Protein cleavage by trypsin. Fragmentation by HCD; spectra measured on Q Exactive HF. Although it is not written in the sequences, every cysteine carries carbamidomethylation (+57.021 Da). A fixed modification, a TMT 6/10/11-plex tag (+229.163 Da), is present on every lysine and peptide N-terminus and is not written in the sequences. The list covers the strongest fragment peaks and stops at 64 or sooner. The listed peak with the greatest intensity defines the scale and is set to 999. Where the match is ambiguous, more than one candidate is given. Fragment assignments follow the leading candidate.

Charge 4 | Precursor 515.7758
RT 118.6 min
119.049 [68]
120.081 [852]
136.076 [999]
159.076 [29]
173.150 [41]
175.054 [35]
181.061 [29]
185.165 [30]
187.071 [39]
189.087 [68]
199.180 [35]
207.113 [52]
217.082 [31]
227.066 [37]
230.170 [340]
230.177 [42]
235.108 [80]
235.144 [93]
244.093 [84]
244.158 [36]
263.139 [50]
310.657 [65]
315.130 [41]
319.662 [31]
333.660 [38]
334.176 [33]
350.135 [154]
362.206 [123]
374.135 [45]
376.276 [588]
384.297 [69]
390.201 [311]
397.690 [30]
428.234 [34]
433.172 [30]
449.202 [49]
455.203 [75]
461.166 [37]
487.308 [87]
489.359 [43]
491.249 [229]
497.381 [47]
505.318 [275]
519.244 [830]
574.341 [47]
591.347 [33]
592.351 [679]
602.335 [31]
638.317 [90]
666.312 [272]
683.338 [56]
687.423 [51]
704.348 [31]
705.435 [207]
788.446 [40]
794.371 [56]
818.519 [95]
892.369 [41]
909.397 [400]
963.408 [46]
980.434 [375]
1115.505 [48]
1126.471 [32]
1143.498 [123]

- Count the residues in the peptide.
  Residues: 13.

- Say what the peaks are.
  376.276: y1, 505.318: y2, 592.351: y3, 705.435: y4, 818.519: y5, 390.201: b1, 519.244: b2, 666.312: b3, 794.371: b4, 909.397: b5, 980.434: b6, 1143.498: b7, 487.308: y2-H2O, 244.158: y2-H2O^2, 574.341: y3-H2O, 687.423: y4-H2O, 892.369: b5-NH3, 963.408: b6-NH3, 1126.471: b7-NH3, 362.206: a1, 491.249: a2, 638.317: a3, 1115.505: a7, 159.076: DA-CO internal, 187.071: DA internal, 189.087: SE-CO internal, 207.113: AY-CO internal, 217.082: SE internal, 235.108: AY internal, 235.144: YV-CO internal, 244.093: QD internal, 263.139: YV internal, 315.130: QDA internal, 334.176: AYV internal, 350.135: DAY internal, 449.202: DAYV internal, 120.081: F immonium, 136.076: Y immonium, 230.170: intact tag

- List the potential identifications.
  {"CEFQDAYVLLSEK": "very high"}